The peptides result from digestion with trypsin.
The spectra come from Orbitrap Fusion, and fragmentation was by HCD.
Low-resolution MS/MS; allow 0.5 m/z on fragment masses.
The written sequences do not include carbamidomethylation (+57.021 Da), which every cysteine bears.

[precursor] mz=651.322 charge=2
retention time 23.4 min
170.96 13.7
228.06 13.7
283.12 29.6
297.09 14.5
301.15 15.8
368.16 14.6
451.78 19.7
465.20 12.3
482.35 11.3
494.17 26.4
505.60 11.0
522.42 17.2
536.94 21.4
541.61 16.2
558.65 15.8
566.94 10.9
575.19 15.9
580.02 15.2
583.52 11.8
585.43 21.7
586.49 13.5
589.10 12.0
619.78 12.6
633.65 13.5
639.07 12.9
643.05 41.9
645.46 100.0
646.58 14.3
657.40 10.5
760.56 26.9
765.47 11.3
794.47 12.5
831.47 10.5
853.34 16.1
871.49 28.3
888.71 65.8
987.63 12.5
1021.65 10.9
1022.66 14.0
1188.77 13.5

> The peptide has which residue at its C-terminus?
Lysine (K)

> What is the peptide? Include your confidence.
IGGSVQDPGSAEGK, high, 99%

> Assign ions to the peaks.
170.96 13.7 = none
228.06 13.7 = b3
283.12 29.6 = none
297.09 14.5 = none
301.15 15.8 = none
368.16 14.6 = none
451.78 19.7 = none
465.20 12.3 = none
482.35 11.3 = none
494.17 26.4 = none
505.60 11.0 = none
522.42 17.2 = none
536.94 21.4 = none
541.61 16.2 = none
558.65 15.8 = none
566.94 10.9 = none
575.19 15.9 = none
580.02 15.2 = none
583.52 11.8 = none
585.43 21.7 = none
586.49 13.5 = none
589.10 12.0 = none
619.78 12.6 = none
633.65 13.5 = none
639.07 12.9 = none
643.05 41.9 = none
645.46 100.0 = y7
646.58 14.3 = y7 isotope
657.40 10.5 = b7
760.56 26.9 = y8
765.47 11.3 = none
794.47 12.5 = b9-NH3
831.47 10.5 = none
853.34 16.1 = none
871.49 28.3 = y9-NH3
888.71 65.8 = y9
987.63 12.5 = y10
1021.65 10.9 = none
1022.66 14.0 = none
1188.77 13.5 = y13

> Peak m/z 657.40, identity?
m/z 657.40 corresponds to b7, i.e. the first 7 residues (IGGSVQD), charge 1+.